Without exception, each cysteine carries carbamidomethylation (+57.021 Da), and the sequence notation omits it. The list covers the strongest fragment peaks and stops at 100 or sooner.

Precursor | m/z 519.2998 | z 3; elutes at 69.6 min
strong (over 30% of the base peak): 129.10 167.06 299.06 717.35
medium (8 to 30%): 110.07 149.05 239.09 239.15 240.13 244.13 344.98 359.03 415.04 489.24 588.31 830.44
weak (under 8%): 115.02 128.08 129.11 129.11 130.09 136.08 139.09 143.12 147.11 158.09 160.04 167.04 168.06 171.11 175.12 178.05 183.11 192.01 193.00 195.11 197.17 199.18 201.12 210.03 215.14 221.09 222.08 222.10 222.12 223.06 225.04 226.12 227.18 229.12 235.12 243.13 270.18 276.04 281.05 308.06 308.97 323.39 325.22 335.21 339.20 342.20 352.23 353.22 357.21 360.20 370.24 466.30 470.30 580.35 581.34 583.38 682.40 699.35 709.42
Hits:
1. QKLLDKIEVENAR: almost certain, 99%
Monoisotopic mass: 1554.8730 Da | Intensity explained: 29% | Bonds covered: 7 of 12 | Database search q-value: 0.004 | Taxon: Leishmania tarentolae | Neutral mass: 1554.878 Da | Residues the ladder does not order: Q1-L3, L4-K6, N11-A12
Annotation:
129.11: immonium R
158.09: y1-NH3+
175.12: y1+
239.15: b2-H2O+
240.13: b2-NH3+
342.20: int LLD
352.23: b3-H2O+
353.22: b3-NH3+
357.21: int LDK
360.20: y3+
370.24: b3+
466.30: b4-NH3+
470.30: int KLLD
489.24: y4+
580.35: b5-H2O+
581.34: b5-NH3+
588.31: y5+
699.35: y6-H2O+
709.42: b6-NH3+
717.35: y6+
830.44: y7+

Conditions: Species in the dataset: Leishmania tarentolae and Trypanosoma cruzi cruzi. Digestion was done with trypsin. Which instrument and fragmentation? Q Exactive and HCD.